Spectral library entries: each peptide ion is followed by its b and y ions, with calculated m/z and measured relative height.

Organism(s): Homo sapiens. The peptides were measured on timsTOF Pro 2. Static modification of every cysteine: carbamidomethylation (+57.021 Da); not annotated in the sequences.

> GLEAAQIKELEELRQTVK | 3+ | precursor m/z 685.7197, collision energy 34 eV
300.16 [69.9] <b3>; 371.19 [26.5] <b4>; 372.74 [24.1] <y6^2>;
442.23 [53.0] <b5>; 558.32 [84.3] <y9^2>; 622.85 [51.8] <y10^2>;
631.39 [13.3] <y5>; 683.37 [32.5] <b7>; 686.89 [41.0] <y11^2>;
743.44 [47.0] <y12^2>; 807.46 [38.5] <y13^2>; 811.47 [31.3] <b8>;
842.98 [90.4] <y14^2>; 873.52 [27.7] <y7>; 878.50 [57.8] <y15^2>;
905.49 [25.3] <b16^2>; 943.02 [100.0] <y16^2>; 955.02 [39.8] <b17^2>;
1002.56 [50.6] <y8>; 1115.64 [13.3] <y9>; 1182.64 [12.0] <b11>;
1244.68 [65.0] <y10>; 1372.78 [12.0] <y11>

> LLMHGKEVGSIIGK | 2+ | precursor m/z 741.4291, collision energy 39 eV
227.18 [50.7] <b2>; 317.22 [100.0] <y3>; 430.30 [48.5] <y4>;
495.27 [8.2] <b4>; 517.33 [18.7] <y5>; 552.30 [41.0] <b5>;
574.36 [17.9] <y6>; 673.42 [29.9] <y7>; 680.39 [56.0] <b6>;
802.47 [7.5] <y8>; 809.43 [17.9] <b7>; 908.50 [15.7] <b8>;
930.56 [29.9] <y9>; 987.58 [20.2] <y10>; 1052.56 [37.3] <b10>;
1124.64 [9.0] <y11>; 1165.64 [14.9] <b11>; 1255.68 [54.5] <y12>;
1278.72 [41.8] <b12>; 1335.75 [17.2] <b13>

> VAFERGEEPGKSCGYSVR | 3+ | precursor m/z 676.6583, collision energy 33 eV
414.69 [29.5] <y7^2>; 478.73 [27.7] <y8^2>; 524.28 [19.6] <y4>;
555.77 [100.0] <y10^2>; 581.30 [9.8] <y5>; 644.32 [8.9] <b12^2>;
660.35 [9.8] <b6>; 741.33 [8.9] <y6>; 752.85 [39.3] <b14^2>;
789.39 [62.5] <b7>; 791.38 [28.6] <y14^2>; 828.37 [50.9] <y7>;
918.43 [33.0] <b8>; 929.43 [31.2] <y16^2>; 964.95 [37.5] <y17^2>;
1013.48 [32.2] <y9>; 1072.51 [43.8] <b10>; 1200.60 [24.1] <b11>